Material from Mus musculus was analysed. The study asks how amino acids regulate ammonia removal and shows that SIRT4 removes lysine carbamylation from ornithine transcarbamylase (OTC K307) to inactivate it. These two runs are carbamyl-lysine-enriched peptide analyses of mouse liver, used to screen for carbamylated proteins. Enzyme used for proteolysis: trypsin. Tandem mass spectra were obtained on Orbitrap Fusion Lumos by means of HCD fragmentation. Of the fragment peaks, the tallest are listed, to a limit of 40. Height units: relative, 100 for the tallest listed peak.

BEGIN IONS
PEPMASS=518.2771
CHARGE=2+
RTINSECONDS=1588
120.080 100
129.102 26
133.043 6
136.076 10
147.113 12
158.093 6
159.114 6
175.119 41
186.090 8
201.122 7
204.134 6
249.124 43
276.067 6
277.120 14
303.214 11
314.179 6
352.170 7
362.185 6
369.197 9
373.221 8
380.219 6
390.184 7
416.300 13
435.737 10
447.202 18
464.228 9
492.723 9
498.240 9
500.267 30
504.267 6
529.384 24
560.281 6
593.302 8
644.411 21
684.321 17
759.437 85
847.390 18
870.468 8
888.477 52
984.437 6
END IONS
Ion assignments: {"y1": 175.119, "y2": 303.214, "y3": 416.300, "y4": 529.384, "y5": 644.411, "y6": 759.437, "y6^2+": 380.219, "y7": 888.477, "b2": 277.120, "y1-NH3": 158.093, "y7-H2O": 870.468, "y7-H2O^2+": 435.737, "a2": 249.124, "imm(F)": 120.080}
Peptide call: FEDDLIKR
Probability correct: 99%
Molecular formula: C46H74N12O15 | Organism: Mus musculus | Neutral mass: 1034.540 Da